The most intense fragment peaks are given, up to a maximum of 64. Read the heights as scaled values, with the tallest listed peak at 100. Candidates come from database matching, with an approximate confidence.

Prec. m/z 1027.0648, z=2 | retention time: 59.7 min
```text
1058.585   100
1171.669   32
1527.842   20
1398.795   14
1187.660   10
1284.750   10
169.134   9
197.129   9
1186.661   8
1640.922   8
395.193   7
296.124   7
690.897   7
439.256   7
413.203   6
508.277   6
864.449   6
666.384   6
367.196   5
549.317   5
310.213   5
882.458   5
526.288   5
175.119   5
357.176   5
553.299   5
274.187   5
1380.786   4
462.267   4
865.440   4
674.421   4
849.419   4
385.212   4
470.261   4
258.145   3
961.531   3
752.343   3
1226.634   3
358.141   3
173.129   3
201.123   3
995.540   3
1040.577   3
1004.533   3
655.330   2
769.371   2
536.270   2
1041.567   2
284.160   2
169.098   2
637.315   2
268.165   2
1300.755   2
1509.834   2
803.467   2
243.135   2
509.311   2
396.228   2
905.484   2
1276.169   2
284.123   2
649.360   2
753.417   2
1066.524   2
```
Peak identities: y1 +R 175.12, y4 +SSL 462.27, y6 +LV 674.42, y7 +E 803.47, y9 +SA 961.53, y10 +P 1058.59, y11 +L 1171.67, y12 +L 1284.75, y13 +N 1398.80, y14 +E 1527.84, y15 +I 1640.92, b4 413.20, b5 +I 526.29, b6 +E 655.33, b7 +N 769.37, b8 +L 882.46, b9 +L 995.54, y10-H2O 1040.58, y10-NH3 1041.57, y13-H2O 1380.79, y13-H2O++ 690.90, y14-H2O 1509.83, b3-H2O 296.12, b4-H2O 395.19, b5-H2O 508.28, b6-H2O 637.32, b7-NH3 752.34, b8-H2O 864.45, a4 385.21, PV-CO internal 169.13, SL-CO internal 173.13, PV internal 197.13, SL internal 201.12, IE internal 243.14, SPV internal 284.16, PVI internal 310.21, IEN internal 357.18, PVIE internal 439.26, IENL internal 470.26, PVIEN internal 553.30, PVIENL internal 666.38
Sequence: ESPVIENLLPSAELVSSLR - 0.99
Modified residues: none; Formula: C90H153N23O31; Intensity explained: 81%; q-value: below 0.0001; Organism: Frankia alni; Observed mass: 2052.115 Da

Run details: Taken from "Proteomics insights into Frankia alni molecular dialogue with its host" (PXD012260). The sample was prepared from Frankia alni ACN14a. Sample conditions: strain: ACN14a. Proteins were proteolysed with trypsin. Measurements were performed with Q Exactive as the instrument.